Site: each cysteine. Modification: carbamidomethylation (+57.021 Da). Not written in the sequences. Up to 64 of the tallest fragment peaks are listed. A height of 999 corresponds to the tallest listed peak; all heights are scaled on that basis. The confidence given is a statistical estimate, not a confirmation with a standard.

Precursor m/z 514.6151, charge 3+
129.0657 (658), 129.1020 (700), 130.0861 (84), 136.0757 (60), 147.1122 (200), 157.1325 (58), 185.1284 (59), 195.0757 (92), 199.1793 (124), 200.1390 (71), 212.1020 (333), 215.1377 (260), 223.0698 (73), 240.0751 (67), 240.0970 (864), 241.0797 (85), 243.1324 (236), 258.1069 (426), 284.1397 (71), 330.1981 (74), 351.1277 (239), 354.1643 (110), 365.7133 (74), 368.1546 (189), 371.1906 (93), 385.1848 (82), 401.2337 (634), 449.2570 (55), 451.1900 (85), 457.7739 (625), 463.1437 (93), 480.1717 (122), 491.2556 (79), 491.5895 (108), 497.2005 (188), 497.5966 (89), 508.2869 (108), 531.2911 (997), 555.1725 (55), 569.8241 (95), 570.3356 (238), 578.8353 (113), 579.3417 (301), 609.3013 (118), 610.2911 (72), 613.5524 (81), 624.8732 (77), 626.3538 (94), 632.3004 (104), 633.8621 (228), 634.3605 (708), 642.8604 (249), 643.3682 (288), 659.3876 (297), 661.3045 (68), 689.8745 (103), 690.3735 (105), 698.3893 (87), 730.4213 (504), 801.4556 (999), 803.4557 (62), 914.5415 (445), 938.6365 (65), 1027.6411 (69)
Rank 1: Q(deam)QQEILAAKPWTK (0.70); else QQ(deam)QEILAAKPWTK (0.25)
The fragments leave the site open.
Protein match: COP9 signalosome complex subunit 5 (COPS5, Q92905)
Species: Homo sapiens
Neutral mass: 1540.823 Da
Fragment assignments, assuming the first:
129.0657 658 unknown
129.1020 700 y1-H2O
130.0861 84 y1-NH3
136.0757 60 unknown
147.1122 200 y1
157.1325 58 int(LA-CO)
185.1284 59 int(LA)
195.0757 92 unknown
199.1793 124 unknown
200.1390 71 int(AK)
212.1020 333 unknown
215.1377 260 int(EI-CO)
223.0698 73 unknown
240.0751 67 unknown
240.0970 864 b2-H2O
241.0797 85 b2-NH3
243.1324 236 int(EI)
258.1069 426 b2
284.1397 71 int(PW)
330.1981 74 y5 2+
351.1277 239 unknown
354.1643 110 unknown
365.7133 74 y6 2+
368.1546 189 b3-H2O
371.1906 93 int(QEI)
385.1848 82 int(PWT)
401.2337 634 y7 2+
449.2570 55 y8-NH3 2+
451.1900 85 unknown
457.7739 625 y8 2+
463.1437 93 unknown
480.1717 122 unknown
491.2556 79 unknown
491.5895 108 unknown
497.2005 188 b4-H2O
497.5966 89 unknown
508.2869 108 unknown
531.2911 997 y4
555.1725 55 unknown
569.8241 95 y10-H2O 2+
570.3356 238 unknown
578.8353 113 y10 2+
579.3417 301 unknown
609.3013 118 unknown
610.2911 72 b5-H2O
613.5524 81 unknown
624.8732 77 unknown
626.3538 94 unknown
632.3004 104 unknown
633.8621 228 y11-H2O 2+
634.3605 708 y11-NH3 2+
642.8604 249 y11 2+
643.3682 288 y11 2+ M+1
659.3876 297 y5
661.3045 68 unknown
689.8745 103 unknown
690.3735 105 unknown
698.3893 87 y12-NH3 2+
730.4213 504 y6
801.4556 999 y7
803.4557 62 unknown
914.5415 445 y8
938.6365 65 unknown
1027.6411 69 y9

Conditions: Taxon: Homo sapiens. Proteins were digested with trypsin. Fragmentation by HCD.